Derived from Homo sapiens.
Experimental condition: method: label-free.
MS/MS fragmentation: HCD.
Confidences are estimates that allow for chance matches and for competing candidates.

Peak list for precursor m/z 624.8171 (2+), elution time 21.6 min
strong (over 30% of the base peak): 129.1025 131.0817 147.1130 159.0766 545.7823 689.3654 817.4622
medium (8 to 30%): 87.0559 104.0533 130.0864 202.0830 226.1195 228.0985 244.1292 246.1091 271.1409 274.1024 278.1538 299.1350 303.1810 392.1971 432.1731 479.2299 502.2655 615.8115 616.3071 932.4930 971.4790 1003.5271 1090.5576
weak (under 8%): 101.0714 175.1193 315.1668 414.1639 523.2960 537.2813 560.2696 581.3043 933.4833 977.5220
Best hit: SASADKPLSNMK
Reliability: near certain, 99%
Close rivals: none found
PTMs: none
From protein: Poly [ADP-ribose] polymerase 1 (PARP1, P09874)
Position in protein: 383-394
Observed mass: 1247.620 Da
What each peak is: 87.0559 -> imm N, 104.0533 -> imm M, 129.1025 -> y1-H2O, 130.0864 -> y1-NH3, 131.0817 -> a2, 147.1130 -> y1, 159.0766 -> b2, 202.0830 -> internal SN, 228.0985 -> b3-H2O, 244.1292 -> internal DK, 246.1091 -> b3, 274.1024 -> internal SAD, 278.1538 -> y2, 299.1350 -> b4-H2O, 315.1668 -> internal ADK, 392.1971 -> y3, 414.1639 -> b5-H2O, 432.1731 -> b5, 479.2299 -> y4, 502.2655 -> y9(2+), 545.7823 -> y10(2+), 560.2696 -> b6, 581.3043 -> y11(2+), 615.8115 -> prec-H2O(2+), 616.3071 -> prec-NH3(2+), 689.3654 -> y6, 817.4622 -> y7, 932.4930 -> y8, 971.4790 -> b10, 1003.5271 -> y9, 1090.5576 -> y10